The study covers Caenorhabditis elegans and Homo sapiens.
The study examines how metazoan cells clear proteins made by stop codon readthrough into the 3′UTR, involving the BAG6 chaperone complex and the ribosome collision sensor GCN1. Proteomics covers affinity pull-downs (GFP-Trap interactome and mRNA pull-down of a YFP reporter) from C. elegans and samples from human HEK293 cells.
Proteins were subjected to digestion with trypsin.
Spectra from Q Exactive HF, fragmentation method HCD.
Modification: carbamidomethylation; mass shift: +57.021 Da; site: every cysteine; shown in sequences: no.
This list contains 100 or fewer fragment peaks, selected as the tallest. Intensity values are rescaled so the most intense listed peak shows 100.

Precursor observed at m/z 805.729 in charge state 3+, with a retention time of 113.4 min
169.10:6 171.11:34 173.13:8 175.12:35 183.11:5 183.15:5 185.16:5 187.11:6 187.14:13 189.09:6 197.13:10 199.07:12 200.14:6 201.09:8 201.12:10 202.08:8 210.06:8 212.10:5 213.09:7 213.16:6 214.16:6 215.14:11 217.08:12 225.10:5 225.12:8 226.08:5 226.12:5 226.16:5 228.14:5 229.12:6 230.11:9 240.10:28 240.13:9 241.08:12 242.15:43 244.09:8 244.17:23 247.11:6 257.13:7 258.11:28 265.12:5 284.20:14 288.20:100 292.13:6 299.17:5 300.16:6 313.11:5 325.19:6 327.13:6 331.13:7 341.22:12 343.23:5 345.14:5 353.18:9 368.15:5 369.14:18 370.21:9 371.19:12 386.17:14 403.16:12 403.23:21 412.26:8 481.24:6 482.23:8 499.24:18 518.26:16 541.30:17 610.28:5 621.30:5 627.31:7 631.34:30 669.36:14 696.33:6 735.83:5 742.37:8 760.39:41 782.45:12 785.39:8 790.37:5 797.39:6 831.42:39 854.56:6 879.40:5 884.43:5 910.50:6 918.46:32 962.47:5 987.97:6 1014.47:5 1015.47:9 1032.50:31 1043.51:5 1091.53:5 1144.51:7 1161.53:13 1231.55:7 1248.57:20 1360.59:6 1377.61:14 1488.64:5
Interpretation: AVIQEQLQQESENSAELDDIR [0.99]
Calculated monoisotopic mass: 2414.1561 Da; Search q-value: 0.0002; Protein match: Myosin-11 (nmy-1, Q20641); Organism: Caenorhabditis elegans; Precursor neutral mass: 2414.165 Da; Residues whose order the peaks leave open: A1-V2, L7-Q8
Annotated peaks: 288.20: y2, 242.15: IQ internal, 760.39: y6, 831.42: y7, 175.12: y1, 171.11: b2, 918.46: y8, 1032.50: y9, 631.34: y5, 258.11: QE internal, 240.10: QE-18 internal, 403.23: y3, 1248.57: y11, 541.30: b5, 518.26: y4, 284.20: b3, 386.17: QEQ internal, 669.36: b6, 1377.61: y12, 1161.53: y10, 199.07: ES-18 internal, 371.19: IQE internal, 341.22: VIQ internal, 217.08: ES internal, 201.12: LD-28 internal, 1015.47: y9-17, 353.18: IQE-18 internal, 370.21: QLQ internal, 230.11: QE-28 internal, 244.09: EN internal, 412.26: b4, 742.37: y6-18, 202.08: NS internal, 201.09: AE internal, 1231.55: y11-17, 257.13: QQ internal, 1144.51: y10-17, 331.13: SEN internal, 213.16: VI internal, 189.09: ES-28 internal, 910.50: b8, 214.16: IQ-28 internal, 327.13: QES-18 internal, 229.12: LD internal, 1360.59: y12-17, 368.15: QEQ-18 internal, 313.11: SEN-18 internal, 345.14: QES internal, 226.08: EN-18 internal, 1488.64: y13-17, 185.16: VI-28 internal